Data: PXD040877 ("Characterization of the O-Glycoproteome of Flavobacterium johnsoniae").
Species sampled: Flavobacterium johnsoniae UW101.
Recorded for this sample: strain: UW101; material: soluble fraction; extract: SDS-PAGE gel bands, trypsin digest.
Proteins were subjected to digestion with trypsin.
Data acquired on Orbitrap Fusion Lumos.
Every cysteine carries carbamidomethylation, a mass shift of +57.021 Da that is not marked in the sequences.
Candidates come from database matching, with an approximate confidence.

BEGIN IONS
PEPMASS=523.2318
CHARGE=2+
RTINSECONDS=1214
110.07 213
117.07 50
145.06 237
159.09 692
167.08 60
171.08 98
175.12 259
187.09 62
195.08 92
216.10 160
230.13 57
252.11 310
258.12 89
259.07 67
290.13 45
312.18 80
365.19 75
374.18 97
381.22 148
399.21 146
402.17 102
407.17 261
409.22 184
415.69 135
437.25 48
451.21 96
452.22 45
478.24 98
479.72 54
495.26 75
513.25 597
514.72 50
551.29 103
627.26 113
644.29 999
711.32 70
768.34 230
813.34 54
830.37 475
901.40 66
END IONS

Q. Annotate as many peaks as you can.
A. 175.12 -> y1 | 312.18 -> y2 | 399.21 -> y3 | 513.25 -> y4 | 644.29 -> y5 | 830.37 -> y6 | 415.69 -> y6²⁺ | 901.40 -> y7 | 451.21 -> y7²⁺ | 479.72 -> y8²⁺ | 145.06 -> b2 | 216.10 -> b3 | 402.17 -> b4 | 627.26 -> y5-NH3 | 813.34 -> y6-NH3 | 407.17 -> y6-NH3²⁺ | 117.07 -> a2 | 374.18 -> a4 | 514.72 -> precursor-NH3²⁺ | 230.13 -> AW-CO internal | 258.12 -> AW internal | 110.07 -> Imm-H | 159.09 -> Imm-W

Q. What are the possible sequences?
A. SGAWMNSHR (confidence 99%)

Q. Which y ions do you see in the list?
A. y1, y2, y3, y4, y5, y6, y7 and y8.

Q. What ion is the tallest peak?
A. Identity of m/z 644.29: y5 - the last 5 residues (MNSHR), charge 1+.